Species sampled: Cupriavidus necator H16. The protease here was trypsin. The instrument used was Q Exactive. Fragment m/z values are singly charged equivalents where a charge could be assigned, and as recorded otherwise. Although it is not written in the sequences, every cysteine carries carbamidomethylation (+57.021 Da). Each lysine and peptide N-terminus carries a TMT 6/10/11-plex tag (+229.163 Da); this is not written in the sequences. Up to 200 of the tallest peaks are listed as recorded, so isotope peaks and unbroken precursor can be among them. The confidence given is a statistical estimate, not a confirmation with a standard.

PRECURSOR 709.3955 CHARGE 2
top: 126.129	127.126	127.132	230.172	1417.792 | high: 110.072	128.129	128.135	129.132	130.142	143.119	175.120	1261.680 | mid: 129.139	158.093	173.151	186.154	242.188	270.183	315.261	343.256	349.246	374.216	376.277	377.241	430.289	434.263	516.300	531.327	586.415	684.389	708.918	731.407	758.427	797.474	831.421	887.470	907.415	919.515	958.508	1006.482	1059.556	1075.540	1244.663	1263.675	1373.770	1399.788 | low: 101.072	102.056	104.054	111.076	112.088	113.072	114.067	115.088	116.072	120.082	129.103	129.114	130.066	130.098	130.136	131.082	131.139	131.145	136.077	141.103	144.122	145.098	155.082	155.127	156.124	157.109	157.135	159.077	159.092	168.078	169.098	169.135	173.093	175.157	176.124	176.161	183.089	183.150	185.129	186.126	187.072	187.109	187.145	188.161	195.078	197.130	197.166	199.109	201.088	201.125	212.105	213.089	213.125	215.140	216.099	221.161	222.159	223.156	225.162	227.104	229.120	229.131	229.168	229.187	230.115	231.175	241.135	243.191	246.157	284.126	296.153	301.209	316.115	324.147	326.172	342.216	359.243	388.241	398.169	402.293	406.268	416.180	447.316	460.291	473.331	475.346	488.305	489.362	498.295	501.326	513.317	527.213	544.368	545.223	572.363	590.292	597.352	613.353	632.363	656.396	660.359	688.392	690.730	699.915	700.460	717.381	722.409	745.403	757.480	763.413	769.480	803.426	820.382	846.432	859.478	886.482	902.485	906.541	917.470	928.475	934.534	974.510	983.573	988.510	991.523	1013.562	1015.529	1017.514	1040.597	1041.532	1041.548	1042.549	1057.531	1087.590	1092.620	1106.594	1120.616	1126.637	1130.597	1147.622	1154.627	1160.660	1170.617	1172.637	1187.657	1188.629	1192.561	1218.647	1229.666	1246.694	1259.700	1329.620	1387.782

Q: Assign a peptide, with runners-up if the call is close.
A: ISAADAEATLAR, firm

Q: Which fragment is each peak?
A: [(1417.792, "prec+"), (126.129, "reporter"), (127.126, "reporter"), (230.172, "cleaved tag"), (127.132, "reporter"), (128.129, "reporter"), (175.120, "y1+"), (130.142, "reporter"), (129.132, "reporter"), (128.135, "reporter"), (731.407, "y7+"), (1075.540, "y11+"), (315.261, "a1+"), (343.256, "b1+"), (887.470, "b7+"), (758.427, "b6+"), (129.139, "reporter"), (531.327, "y5+"), (1059.556, "b9+"), (430.289, "b2+"), (158.093, "y1-NH3+"), (958.508, "b8+"), (229.131, "y2-NH3+"), (501.326, "b3+"), (112.088, "imm R-NH3"), (572.363, "b4+"), (988.510, "y10+"), (231.175, "cleaved tag 13C"), (917.470, "y9+"), (102.056, "imm E"), (246.157, "y2+"), (846.432, "y8+"), (131.139, "reporter"), (473.331, "a3+"), (342.216, "y3-NH3+"), (859.478, "a7+"), (1041.548, "b9-H2O+"), (359.243, "y3+"), (130.136, "reporter"), (157.109, "y1-H2O+"), (1057.531, "y11-H2O+"), (513.317, "y5-H2O+"), (1042.549, "b9-H2O+ 13C"), (176.124, "y1+ 13C"), (316.115, "internal DAE"), (402.293, "a2+"), (1154.627, "b10-H2O+"), (460.291, "y4+"), (131.145, "reporter"), (1172.637, "b10+"), (212.105, "internal SAA-H2O"), (544.368, "a4+"), (230.115, "internal SAA"), (129.114, "imm R")]

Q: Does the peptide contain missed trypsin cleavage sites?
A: Zero missed sites.

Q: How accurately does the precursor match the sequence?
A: The m/z calculates to 709.3961, so the error is -0.8 ppm.

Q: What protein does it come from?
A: 3-hydroxyacyl-CoA dehydrogenase (paaH2, Q0KCM8), residues 62 to 73.